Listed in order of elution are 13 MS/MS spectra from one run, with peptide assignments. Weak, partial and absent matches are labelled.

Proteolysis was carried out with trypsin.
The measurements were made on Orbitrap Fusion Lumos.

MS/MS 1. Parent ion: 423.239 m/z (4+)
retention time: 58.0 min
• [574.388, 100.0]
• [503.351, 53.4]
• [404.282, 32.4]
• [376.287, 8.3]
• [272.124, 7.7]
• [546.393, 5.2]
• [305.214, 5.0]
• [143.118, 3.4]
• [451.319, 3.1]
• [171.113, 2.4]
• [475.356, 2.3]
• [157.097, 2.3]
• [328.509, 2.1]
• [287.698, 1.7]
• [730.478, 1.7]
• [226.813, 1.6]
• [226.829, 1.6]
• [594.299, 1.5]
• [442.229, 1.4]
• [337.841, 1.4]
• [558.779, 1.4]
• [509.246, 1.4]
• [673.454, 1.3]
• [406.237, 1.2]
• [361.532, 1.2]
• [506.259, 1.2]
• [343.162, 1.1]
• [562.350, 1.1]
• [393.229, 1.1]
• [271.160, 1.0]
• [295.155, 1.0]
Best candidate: [TMTpro]-VVAVGDQVEK[TMTpro] with a calcium ion in place of two protons (+37.947 Da) (unlocalised)
Estimated confidence: 90%
Alternative assignments: none in contention
Ion assignments: {"143.118": "internal VA-CO", "157.097": "internal VG", "171.113": "internal VA", "305.214": "cleaved tag", "376.287": "a1", "404.282": "b1", "451.319": "y1", "475.356": "a2", "503.351": "b2", "509.246": "y6++", "546.393": "a3", "558.779": "y7++", "562.350": "y2-H2O", "574.388": "b3", "594.299": "y8++", "673.454": "b4", "730.478": "b5"}

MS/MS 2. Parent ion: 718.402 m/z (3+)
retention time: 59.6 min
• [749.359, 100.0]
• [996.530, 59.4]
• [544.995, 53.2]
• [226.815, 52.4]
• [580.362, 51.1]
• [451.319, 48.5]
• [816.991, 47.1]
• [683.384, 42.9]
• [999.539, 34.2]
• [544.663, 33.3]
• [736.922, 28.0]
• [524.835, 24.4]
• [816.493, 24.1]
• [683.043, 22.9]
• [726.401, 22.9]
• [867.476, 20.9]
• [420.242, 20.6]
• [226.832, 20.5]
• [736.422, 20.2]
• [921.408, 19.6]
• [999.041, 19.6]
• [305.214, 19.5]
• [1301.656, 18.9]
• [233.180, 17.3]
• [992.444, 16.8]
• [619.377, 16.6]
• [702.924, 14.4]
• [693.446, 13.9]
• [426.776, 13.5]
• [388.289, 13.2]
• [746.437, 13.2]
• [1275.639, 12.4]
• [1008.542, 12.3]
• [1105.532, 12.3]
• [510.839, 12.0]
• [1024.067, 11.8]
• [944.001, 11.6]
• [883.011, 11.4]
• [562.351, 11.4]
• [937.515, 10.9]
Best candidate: [TMTpro]-DK[TMTpro]PVLAGN[Deamidated]SIMQDR
Estimated confidence: 98%
Alternative assignments: none in contention
Species: Bdellovibrio bacteriovorus
Ion assignments: {"305.214": "cleaved tag", "420.242": "b1", "426.776": "b2++", "524.835": "b4++", "702.924": "b8++", "746.437": "b9++", "749.359": "y6", "867.476": "y13++", "921.408": "y8", "992.444": "y9", "1105.532": "y10", "1301.656": "y12"}

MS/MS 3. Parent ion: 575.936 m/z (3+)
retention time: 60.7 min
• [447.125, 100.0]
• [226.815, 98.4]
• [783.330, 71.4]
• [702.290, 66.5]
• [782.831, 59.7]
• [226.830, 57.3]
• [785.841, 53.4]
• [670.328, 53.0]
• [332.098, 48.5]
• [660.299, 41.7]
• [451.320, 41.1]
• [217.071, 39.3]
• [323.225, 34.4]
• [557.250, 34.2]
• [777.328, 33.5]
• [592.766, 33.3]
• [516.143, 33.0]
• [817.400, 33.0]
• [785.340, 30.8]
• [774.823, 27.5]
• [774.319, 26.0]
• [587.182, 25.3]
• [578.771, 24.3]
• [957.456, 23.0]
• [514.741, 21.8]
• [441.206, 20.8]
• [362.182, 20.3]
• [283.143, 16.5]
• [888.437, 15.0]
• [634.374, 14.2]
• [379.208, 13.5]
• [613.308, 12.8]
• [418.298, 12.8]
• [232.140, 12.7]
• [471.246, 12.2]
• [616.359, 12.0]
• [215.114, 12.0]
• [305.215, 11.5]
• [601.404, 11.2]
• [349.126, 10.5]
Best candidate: [TMTpro]-HGDDSAFGAYFGR with a sodium ion in place of a proton (+21.982 Da); the site is not settled
Estimated confidence: 90%
Alternative assignments: none in contention
Species: Bdellovibrio bacteriovorus
Ion assignments: {"215.114": "y2-NH3", "232.140": "y2", "305.215": "cleaved tag", "362.182": "y3-NH3", "379.208": "y3", "557.250": "b8++", "592.766": "b9++", "613.308": "y5", "670.328": "y6", "817.400": "y7", "888.437": "y8", "957.456": "y9-H2O"}

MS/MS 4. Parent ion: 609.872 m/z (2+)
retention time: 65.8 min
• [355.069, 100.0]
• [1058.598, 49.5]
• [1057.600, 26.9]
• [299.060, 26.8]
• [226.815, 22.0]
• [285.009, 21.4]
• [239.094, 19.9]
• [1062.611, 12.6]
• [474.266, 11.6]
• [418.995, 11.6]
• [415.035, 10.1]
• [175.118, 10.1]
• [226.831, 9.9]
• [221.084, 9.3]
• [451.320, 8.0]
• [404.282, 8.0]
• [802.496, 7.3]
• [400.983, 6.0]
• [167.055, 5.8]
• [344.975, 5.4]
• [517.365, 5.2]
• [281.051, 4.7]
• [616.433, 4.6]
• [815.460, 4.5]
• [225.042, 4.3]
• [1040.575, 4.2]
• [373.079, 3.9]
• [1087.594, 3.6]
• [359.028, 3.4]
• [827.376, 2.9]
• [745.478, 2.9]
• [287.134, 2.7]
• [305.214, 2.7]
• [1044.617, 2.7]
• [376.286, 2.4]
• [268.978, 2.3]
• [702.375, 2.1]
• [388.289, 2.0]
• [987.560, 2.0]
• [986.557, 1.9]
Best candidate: [TMTpro]-VLVEGLQ[Deamidated]R
Estimated confidence: 90%
Alternative assignments: none in contention
Ion assignments: {"175.118": "y1", "287.134": "y2-NH3", "305.214": "cleaved tag", "376.286": "a1", "404.282": "b1", "474.266": "y4", "517.365": "b2", "616.433": "b3", "702.375": "y6", "745.478": "b4", "802.496": "b5", "815.460": "y7", "1044.617": "b7"}

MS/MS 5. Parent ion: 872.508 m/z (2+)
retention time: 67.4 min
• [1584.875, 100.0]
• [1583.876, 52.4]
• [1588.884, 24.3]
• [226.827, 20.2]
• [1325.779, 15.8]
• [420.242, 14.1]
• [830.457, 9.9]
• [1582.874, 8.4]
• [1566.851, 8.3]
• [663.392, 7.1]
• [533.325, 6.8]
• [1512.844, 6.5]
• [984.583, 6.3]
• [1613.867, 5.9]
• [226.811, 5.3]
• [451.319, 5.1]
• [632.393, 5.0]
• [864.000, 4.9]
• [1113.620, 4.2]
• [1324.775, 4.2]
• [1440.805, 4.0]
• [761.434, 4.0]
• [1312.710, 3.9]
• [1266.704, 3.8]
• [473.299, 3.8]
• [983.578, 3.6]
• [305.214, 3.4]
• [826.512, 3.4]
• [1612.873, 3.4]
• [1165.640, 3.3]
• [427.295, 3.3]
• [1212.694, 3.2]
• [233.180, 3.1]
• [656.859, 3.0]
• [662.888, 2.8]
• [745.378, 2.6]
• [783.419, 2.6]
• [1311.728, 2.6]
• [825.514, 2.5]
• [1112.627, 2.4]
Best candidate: unassigned

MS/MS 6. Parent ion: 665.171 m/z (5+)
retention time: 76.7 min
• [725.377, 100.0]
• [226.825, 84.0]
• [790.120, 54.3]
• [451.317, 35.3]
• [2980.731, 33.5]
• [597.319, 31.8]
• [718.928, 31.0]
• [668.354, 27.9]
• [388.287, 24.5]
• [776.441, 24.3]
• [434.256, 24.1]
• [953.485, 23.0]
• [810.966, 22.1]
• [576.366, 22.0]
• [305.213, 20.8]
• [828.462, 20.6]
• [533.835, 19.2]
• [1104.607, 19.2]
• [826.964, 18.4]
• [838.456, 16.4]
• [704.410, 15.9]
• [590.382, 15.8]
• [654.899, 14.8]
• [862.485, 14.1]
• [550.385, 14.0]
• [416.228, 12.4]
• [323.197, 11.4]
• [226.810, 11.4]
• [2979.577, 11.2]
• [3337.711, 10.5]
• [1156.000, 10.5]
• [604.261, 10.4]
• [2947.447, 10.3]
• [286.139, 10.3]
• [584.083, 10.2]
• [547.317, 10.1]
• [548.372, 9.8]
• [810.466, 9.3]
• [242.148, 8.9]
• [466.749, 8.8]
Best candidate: [TMTpro]-EYAGIDPDK[TMTpro]ATDQEIFQAIRK[TMTpro] with an M+1 precursor
Estimated confidence: 99%
Alternative assignments: none in contention
Species: Bdellovibrio bacteriovorus
Ion assignments: {"242.148": "internal AGI", "286.139": "internal GID", "305.213": "cleaved tag", "434.256": "b1", "451.317": "y1", "533.835": "y6++", "590.382": "y7++", "597.319": "b2", "654.899": "y8++", "668.354": "b3", "718.928": "y9++", "725.377": "b4", "776.441": "y10++", "790.120": "y15+++", "810.466": "a5", "826.964": "y11++", "828.462": "y16+++", "838.456": "b5", "862.485": "y12++", "953.485": "b6"}

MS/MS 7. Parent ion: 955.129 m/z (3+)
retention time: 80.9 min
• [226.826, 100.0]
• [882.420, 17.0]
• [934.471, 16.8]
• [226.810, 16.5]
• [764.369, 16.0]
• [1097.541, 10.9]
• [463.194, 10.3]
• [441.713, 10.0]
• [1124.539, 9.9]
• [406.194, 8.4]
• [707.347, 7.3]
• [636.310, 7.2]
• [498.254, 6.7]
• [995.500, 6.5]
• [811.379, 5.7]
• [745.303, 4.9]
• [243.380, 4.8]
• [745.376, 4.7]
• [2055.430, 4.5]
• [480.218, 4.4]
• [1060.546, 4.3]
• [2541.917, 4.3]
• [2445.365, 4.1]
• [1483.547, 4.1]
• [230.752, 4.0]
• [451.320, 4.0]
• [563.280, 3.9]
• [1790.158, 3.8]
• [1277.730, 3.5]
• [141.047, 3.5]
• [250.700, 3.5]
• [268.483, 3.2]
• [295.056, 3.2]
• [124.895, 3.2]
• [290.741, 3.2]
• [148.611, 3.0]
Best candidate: [TMTpro]-TM[Oxidation]EEALELANDTQYGLGAGVW[Dioxidation]SR
Estimated confidence: 40%
Alternative assignments: none in contention
Ion assignments: {"463.194": "y3-NH3", "480.218": "y3", "636.310": "y5", "707.347": "y6", "764.369": "y7", "811.379": "b4", "882.420": "b5", "934.471": "y9", "995.500": "b6", "1060.546": "b7-CH4SO", "1097.541": "y10", "1124.539": "b7"}

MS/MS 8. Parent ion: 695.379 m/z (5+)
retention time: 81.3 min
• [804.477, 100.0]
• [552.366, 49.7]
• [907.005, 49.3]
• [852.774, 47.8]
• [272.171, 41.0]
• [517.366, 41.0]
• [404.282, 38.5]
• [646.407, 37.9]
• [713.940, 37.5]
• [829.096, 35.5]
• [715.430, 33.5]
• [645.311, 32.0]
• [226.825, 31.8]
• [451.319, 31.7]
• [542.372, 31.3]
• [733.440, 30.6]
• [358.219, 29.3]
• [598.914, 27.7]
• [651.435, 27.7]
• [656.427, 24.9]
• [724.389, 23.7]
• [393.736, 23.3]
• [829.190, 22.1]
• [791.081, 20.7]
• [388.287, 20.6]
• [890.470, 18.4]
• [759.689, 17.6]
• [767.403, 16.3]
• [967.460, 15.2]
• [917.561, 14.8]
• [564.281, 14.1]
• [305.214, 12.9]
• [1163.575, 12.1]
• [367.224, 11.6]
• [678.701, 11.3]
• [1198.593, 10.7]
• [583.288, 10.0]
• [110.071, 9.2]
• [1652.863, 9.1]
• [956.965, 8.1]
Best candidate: [TMTpro]-VLESAIANAEHNDGADIDDLK[TMTpro]VTK[TMTpro] with a sodium ion in place of a proton (+21.982 Da) (unlocalised)
Estimated confidence: 90%
Alternative assignments: none in contention
Ion assignments: {"110.071": "imm H", "305.214": "cleaved tag", "404.282": "b1", "451.319": "y1", "517.366": "b2", "542.372": "y4++", "552.366": "y2", "598.914": "y5++", "646.407": "b3", "651.435": "y3", "656.427": "y6++", "678.701": "y13+++", "713.940": "y7++", "715.430": "b4-H2O", "724.389": "y14+++", "733.440": "b4", "767.403": "y15+++", "791.081": "y16+++", "804.477": "b5", "829.096": "y17+++", "852.774": "y18+++", "890.470": "y19+++", "917.561": "b6", "967.460": "b16++"}

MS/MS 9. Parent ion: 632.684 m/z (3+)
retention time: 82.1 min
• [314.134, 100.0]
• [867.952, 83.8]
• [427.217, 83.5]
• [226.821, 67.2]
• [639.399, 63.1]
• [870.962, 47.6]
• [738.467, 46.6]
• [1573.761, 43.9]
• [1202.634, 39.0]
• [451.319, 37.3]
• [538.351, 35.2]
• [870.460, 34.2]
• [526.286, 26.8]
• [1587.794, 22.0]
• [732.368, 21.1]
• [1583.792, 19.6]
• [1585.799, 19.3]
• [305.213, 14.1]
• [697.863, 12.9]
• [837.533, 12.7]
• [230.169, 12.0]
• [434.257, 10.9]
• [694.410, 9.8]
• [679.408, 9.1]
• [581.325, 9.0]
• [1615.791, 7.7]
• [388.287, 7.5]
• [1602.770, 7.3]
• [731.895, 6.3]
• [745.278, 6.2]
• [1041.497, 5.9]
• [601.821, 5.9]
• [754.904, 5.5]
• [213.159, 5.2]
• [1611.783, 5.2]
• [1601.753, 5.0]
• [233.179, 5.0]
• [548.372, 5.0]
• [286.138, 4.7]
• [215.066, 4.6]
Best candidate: none found

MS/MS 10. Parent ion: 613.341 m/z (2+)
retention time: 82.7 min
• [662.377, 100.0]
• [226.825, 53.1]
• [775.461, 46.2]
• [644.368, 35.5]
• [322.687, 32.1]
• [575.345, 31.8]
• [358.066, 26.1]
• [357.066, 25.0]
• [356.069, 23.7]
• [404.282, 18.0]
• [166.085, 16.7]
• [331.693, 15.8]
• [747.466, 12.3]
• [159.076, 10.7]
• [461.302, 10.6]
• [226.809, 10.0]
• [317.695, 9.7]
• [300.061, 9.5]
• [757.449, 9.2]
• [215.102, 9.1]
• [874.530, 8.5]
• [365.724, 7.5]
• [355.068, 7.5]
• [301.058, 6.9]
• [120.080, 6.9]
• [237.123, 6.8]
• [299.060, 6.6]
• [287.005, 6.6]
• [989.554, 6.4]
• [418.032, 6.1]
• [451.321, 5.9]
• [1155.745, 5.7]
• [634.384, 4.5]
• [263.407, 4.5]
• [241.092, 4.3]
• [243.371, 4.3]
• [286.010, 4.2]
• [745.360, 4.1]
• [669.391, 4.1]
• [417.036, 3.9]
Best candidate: [TMTpro]-VGNSLVDAF
Estimated confidence: 99%
Alternative assignments: none in contention
Ion assignments: {"120.080": "imm F", "166.085": "y1", "215.102": "internal VD", "237.123": "y2", "404.282": "b1", "461.302": "b2", "575.345": "b3", "634.384": "a4", "644.368": "b4-H2O", "662.377": "b4", "747.466": "a5", "757.449": "b5-H2O", "775.461": "b5", "874.530": "b6", "989.554": "b7"}

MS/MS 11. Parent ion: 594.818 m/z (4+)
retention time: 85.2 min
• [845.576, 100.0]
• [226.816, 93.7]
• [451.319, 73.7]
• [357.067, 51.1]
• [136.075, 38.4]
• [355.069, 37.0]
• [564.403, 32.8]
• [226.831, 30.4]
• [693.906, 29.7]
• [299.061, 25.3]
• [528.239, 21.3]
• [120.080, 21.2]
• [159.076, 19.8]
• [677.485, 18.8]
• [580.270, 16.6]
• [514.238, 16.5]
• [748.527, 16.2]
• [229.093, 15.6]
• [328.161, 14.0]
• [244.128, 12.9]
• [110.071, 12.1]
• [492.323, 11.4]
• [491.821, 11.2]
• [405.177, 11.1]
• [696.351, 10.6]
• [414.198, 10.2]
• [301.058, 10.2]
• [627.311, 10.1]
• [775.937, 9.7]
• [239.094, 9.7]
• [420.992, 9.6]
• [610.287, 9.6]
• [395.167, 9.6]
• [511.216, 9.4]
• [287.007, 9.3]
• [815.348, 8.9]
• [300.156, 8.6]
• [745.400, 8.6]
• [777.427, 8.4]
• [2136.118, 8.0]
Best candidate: DAINNVEAYFEQHPALLK[TMTpro]
Estimated confidence: 99%
Alternative assignments: none in contention
Ion assignments: {"110.071": "imm H", "120.080": "imm F", "136.075": "imm Y", "159.076": "a2", "229.093": "internal NN", "300.156": "b3", "328.161": "internal NNV", "395.167": "internal EQH", "405.177": "internal FEQ", "414.198": "b4", "451.319": "y1", "491.821": "y6++", "492.323": "y6++ isotope", "511.216": "b5-NH3", "528.239": "b5", "564.403": "y2", "610.287": "b6-NH3", "627.311": "b6", "677.485": "y3", "693.906": "y9++", "748.527": "y4", "845.576": "y5"}

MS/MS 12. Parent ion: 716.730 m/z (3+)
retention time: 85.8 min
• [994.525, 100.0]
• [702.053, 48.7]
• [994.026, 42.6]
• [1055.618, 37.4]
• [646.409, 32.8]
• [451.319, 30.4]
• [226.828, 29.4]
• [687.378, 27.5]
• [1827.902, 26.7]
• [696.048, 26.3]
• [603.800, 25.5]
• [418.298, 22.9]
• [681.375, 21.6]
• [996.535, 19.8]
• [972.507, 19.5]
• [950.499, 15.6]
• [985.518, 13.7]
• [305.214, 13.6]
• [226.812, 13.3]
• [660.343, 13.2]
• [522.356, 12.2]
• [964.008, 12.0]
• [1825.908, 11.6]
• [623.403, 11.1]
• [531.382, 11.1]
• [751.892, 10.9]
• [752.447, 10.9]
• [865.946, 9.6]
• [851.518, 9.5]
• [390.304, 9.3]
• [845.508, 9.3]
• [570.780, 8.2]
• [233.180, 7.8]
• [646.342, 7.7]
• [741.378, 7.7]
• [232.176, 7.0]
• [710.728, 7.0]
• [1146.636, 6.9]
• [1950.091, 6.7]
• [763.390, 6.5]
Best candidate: [TMTpro]-LIDQATAEIVETAK[TMTpro] with a calcium ion in place of two protons (+37.947 Da); the site is not settled
Estimated confidence: 90%
Alternative assignments: none in contention
Ion assignments: {"305.214": "cleaved tag", "390.304": "a1", "418.298": "b1", "451.319": "y1", "522.356": "y2", "531.382": "b2", "623.403": "y3", "646.409": "b3", "710.728": "parent-H2O+++", "751.892": "y11++", "752.447": "y4", "845.508": "b5", "851.518": "y5", "865.946": "y13++"}

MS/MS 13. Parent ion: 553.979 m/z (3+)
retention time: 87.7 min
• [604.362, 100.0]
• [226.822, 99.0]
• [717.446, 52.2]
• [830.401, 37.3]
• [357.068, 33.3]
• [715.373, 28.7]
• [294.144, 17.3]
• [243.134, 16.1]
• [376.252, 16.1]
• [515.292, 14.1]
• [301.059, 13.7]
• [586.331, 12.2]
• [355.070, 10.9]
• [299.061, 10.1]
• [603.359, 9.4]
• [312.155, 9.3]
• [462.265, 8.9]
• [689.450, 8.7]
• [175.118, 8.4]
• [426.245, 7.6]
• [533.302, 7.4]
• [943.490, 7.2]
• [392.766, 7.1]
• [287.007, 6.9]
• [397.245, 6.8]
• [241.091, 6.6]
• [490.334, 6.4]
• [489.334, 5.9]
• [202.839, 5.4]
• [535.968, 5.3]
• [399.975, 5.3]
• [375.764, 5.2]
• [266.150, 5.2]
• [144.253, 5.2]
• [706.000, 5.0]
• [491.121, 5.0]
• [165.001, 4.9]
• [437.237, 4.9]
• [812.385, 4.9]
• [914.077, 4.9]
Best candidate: no peptide assigned